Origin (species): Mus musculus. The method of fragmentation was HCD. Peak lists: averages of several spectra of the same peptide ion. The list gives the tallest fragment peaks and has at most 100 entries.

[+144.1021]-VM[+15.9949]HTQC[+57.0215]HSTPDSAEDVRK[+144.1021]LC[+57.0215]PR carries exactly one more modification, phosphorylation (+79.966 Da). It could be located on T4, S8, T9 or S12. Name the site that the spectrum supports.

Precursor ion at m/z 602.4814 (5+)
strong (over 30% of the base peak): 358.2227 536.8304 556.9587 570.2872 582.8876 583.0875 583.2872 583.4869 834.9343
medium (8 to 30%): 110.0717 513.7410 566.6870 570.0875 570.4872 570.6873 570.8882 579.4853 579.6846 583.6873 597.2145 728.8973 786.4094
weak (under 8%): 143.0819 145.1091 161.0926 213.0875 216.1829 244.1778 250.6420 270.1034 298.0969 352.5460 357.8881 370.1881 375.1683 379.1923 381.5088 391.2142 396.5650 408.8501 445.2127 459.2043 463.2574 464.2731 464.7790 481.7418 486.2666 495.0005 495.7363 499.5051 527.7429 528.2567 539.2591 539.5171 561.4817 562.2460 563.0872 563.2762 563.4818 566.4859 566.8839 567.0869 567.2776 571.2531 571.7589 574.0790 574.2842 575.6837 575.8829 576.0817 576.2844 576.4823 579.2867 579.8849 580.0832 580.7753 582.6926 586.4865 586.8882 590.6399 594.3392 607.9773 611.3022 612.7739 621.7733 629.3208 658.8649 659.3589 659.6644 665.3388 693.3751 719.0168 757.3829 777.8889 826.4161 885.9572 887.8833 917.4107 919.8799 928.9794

The modification lies on S12, hence [+144.1021]-VM[+15.9949]HTQC[+57.0215]HSTPDS[+79.9663]AEDVRK[+144.1021]LC[+57.0215]PR. It is S12, and not T9, that fits b9 2+ at 621.7733 and y11 2+ at 777.8889. Placement on S12 fits b8 2+ at 571.2531, b9 2+ at 621.7733 and y11 2+ at 777.8889; placement on S8 does not. Ion(s) b7 2+ at 527.7429, b8 2+ at 571.2531 and b6 at 917.4107: match for S12, no match for T4.

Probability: 98%
Matched peaks:
| m/z | ion |
|---|---|
| 110.0717 | imm. H |
| 145.1091 | cleaved tag |
| 216.1829 | a1 |
| 244.1778 | b1 |
| 358.2227 | y7 3+ |
| 370.1881 | b5-H2O 2+ |
| 379.1923 | b5 2+ |
| 391.2142 | b2 |
| 396.5650 | y8 3+ |
| 459.2043 | b6 2+ |
| 463.2574 | y10 3+ |
| 464.2731 | b3-CH4SO |
| 527.7429 | b7 2+ |
| 536.8304 | y7 2+ |
| 562.2460 | b8-H2O 2+ |
| 571.2531 | b8 2+ |
| 571.7589 | b8 2+ M+1 |
| 582.8876 | parent-H3PO4 5+ |
| 583.0875 | parent-H3PO4 5+ M+1 |
| 583.2872 | parent-H3PO4 5+ M+2 |
| 583.4869 | parent-H3PO4 5+ M+3 |
| 594.3392 | y8 2+ |
| 611.3022 | b4-H2O |
| 612.7739 | b9-H2O 2+ |
| 621.7733 | b9 2+ |
| 629.3208 | b4 |
| 658.8649 | y9 2+ |
| 659.3589 | y9 2+ M+1 |
| 693.3751 | b5-CH4SO |
| 728.8973 | y11-H3PO4 2+ |
| 757.3829 | b5 |
| 777.8889 | y11 2+ |
| 786.4094 | y12-H3PO4 2+ |
| 834.9343 | y13-H3PO4 2+ |
| 917.4107 | b6 |
| 919.8799 | b15-H3PO4 2+ |
| 928.9794 | y15-H3PO4 2+ |